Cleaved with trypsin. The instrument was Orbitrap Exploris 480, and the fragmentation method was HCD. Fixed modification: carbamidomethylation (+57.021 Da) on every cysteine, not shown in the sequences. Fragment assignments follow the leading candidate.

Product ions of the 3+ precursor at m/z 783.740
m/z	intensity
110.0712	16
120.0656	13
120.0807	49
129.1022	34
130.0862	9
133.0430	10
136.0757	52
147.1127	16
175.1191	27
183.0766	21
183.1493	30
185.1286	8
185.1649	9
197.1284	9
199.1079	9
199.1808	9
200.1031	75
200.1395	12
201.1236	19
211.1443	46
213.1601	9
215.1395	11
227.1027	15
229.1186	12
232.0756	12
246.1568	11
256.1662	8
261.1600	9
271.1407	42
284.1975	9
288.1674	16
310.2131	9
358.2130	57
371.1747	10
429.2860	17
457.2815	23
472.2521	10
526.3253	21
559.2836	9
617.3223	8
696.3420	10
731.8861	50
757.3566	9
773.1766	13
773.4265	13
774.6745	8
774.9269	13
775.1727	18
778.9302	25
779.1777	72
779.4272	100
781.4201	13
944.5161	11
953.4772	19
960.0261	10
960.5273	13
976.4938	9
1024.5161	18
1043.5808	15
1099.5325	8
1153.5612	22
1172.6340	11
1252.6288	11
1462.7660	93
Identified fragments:
175.1191 → y1 +R
246.1568 → y2 +A
472.2521 → y4 +PE
559.2836 → y5 +S
696.3420 → y6 +H
953.4772 → y9 +GLS
1024.5161 → y10 +A
1153.5612 → y11 +E
1252.6288 → y12 +V
1462.7660 → y14 +PL
731.8861 → y14++
781.4201 → y15++ +V
960.0261 → y18++ +PLF
200.1031 → b2 +AQ
271.1407 → b3 +A
183.0766 → b2-NH3
310.2131 → internal VPL
358.2130 → internal PLF
371.1747 → internal CPL
457.2815 → internal PLFV
110.0712 → immonium H
120.0807 → immonium F
133.0430 → immonium C(cam)
960.5273 → y18++ iso1
Likeliest peptide: AQACPLFVPLVEAGLSHSPEAR
Estimated confidence: 99%
PTMs: only the fixed ones | Explained intensity: 46% | Backbone bonds with an ion: 14 of 21 | Stretches of unproven order: A1-Q2, P5-F7, P9-L10, G14-S16, P19-E20